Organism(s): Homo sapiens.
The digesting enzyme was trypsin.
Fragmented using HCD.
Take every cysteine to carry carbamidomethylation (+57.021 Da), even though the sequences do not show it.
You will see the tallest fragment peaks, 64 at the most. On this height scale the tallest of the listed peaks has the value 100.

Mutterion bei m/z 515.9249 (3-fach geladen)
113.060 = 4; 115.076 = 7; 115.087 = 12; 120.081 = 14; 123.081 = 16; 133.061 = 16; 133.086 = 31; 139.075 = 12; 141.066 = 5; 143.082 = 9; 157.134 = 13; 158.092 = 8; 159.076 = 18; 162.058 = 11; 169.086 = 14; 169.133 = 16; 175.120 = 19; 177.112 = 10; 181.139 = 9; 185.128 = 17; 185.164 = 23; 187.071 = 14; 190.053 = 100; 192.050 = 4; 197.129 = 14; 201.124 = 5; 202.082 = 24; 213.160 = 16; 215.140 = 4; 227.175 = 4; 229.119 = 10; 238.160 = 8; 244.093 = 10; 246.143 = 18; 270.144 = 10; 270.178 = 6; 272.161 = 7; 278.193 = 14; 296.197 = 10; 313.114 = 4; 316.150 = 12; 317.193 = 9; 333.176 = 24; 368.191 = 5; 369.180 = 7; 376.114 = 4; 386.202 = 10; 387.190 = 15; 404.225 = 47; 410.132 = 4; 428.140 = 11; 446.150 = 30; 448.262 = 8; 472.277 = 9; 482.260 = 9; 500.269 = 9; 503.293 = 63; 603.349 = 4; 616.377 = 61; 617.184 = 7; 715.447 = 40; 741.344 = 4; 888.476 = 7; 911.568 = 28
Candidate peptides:
  (carb)-M(ox)NAGSDPVVIVSAAR - good
Modifications: carbamylation on the N-terminus and oxidation on M1
Theoretical neutral mass: 1544.7617 Da
Precursor error: -5.7 ppm
Bonds covered: 7 of 14
Protein match: Acetyl-CoA acetyltransferase, cytosolic (ACAT2, Q9BWD1)
Organism: Homo sapiens
Residues whose order the peaks leave open: M1-D6, P7-V8
Assignments: y1 at 175.120, y3 at 317.193, y4 at 404.225, y5 at 503.293, y6 at 616.377, y7 at 715.447, y9 at 911.568, y1-NH3 at 158.092, int. PVV at 296.197